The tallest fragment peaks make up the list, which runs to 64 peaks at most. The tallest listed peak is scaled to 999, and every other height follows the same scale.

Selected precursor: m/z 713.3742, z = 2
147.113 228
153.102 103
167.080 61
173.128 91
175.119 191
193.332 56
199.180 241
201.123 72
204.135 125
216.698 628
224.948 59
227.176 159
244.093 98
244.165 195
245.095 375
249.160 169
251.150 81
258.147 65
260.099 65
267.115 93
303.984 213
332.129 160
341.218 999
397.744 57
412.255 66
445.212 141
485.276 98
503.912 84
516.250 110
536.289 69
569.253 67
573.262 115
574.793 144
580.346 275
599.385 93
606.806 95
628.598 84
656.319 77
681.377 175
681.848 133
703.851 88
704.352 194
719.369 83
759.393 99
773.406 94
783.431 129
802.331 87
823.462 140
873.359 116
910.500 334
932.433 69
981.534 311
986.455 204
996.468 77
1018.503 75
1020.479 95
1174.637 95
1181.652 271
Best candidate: PM[+15.9949]SLASGSVPAAPPK
Confidence in the match: 0.75
Not ruled out: P[+15.9949]MSLASGSVPAAPPK - 0.25
These differ only in where the modification sits.
Measured neutral mass: 1424.734 Da
Matched peaks, assuming the first: 147.113 [y1]; 244.165 [y2]; 341.218 [y3]; 412.255 [y4]; 580.346 [y6]; 823.462 [y9]; 910.500 [y10]; 981.534 [y11]; 1181.652 [y13]; 245.095 [b2]; 332.129 [b3]; 445.212 [b4]; 516.250 [b5]; 681.377 [parent-64^2]; 173.128 [int. SL-28]; 201.123 [int. SL]

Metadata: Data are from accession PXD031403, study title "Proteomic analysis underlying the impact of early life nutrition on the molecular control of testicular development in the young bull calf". Biological source: Bos taurus. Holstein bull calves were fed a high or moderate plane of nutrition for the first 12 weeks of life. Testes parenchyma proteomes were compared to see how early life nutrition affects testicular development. Sample details: material: testes parenchyma. The peptides come from proteins digested with trypsin. The mass spectrometer used was Q Exactive, with HCD as the fragmentation method.